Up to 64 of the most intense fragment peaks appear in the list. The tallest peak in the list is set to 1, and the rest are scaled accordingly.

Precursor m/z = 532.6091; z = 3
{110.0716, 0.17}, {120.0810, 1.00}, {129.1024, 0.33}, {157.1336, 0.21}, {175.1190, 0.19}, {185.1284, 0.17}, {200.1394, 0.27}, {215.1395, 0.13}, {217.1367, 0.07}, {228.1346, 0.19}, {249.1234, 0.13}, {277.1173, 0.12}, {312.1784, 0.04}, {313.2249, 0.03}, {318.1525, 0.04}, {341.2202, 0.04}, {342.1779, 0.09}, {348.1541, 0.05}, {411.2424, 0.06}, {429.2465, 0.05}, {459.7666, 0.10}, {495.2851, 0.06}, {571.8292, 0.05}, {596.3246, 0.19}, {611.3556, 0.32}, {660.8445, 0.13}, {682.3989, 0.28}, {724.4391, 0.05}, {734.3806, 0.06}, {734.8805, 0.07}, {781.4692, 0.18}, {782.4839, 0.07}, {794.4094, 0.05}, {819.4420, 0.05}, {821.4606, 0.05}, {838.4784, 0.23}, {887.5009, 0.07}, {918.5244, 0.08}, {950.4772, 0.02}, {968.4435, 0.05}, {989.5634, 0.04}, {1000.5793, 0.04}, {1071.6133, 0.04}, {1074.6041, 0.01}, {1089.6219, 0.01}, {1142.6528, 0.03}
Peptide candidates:
  GAFEAMAHVASLVHR	confident
Share of listed intensity explained: 57%; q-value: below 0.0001; Residues the ladder does not order: G1-A2, A5-M6, S11-L12
Fragment ions: {"immonium F": 120.0810, "y5": 611.3556, "y6": 682.3989, "y11 2+": 596.3246, "y1": 175.1190, "y7": 781.4692, "immonium H": 110.0716, "y12 2+": 660.8445, "int FE-CO": 249.1234, "int FE": 277.1173, "y8 2+": 459.7666, "y8": 918.5244, "y13 2+ 13C": 734.8805, "y13 2+": 734.3806, "y9 2+": 495.2851, "y3": 411.2424, "int AFE": 348.1541, "y2": 312.1784, "y9": 989.5634}

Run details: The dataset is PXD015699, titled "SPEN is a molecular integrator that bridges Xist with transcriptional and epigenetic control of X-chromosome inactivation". Material from Mus musculus was analysed. Conditions of this sample: material: nuclear extract; extract: GFP-trap immunoprecipitate. The peptides come from proteins digested with trypsin. Fragment spectra were generated by HCD and measured on Q Exactive HF-X.